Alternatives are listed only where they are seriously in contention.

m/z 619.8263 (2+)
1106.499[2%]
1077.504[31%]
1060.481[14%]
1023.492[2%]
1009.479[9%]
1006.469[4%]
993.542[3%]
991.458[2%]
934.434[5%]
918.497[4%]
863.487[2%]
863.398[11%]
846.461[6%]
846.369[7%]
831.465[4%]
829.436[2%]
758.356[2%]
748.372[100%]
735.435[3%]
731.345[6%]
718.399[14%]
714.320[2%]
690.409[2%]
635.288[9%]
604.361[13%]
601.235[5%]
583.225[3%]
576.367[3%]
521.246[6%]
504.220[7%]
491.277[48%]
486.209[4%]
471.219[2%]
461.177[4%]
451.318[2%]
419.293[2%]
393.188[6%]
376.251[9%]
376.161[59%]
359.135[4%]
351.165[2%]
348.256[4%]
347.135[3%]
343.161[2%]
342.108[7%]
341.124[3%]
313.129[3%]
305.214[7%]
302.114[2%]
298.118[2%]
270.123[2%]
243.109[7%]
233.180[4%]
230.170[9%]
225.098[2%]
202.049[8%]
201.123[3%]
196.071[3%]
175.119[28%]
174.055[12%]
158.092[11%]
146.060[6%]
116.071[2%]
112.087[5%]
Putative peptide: [TMTpro]-ADINQW[Dioxidation]R - 0.90
PTMs: a TMTpro tag on the N-terminus and dioxidation on W6
Monoisotopic mass: 1237.6376 Da
Error: +0.4 ppm
Cleavages seen: 6 of 6
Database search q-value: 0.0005
Neutral mass: 1237.638 Da
Order not shown by the fragments: none
Ion assignments: immonium R-NH3 112.09, y1-NH3 158.09, y1 175.12, internal NQ 243.11, whole tag 305.21, internal DIN 343.16, internal QW[Dioxidation] 347.14, a1 348.26, y2-NH3 376.16, b1 376.25, y2 393.19, internal NQW[Dioxidation] 461.18, internal DINQ 471.22, b2 491.28, y3-NH3 504.22, y3 521.25, a3 576.37, b3 604.36, y4 635.29, a4 690.41, b4 718.40, y5-NH3 731.35, y5 748.37, b5-NH3 829.44, y6-NH3 846.37, b5 846.46, y6 863.40

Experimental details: The biological source of the sample is Mus musculus. The sample: strain: C57BL/6J; genotype: wild type; mixed in run: ages 6, 15, 24 and 30 months. Digested with trypsin. For these measurements the instrument was Orbitrap Fusion Lumos.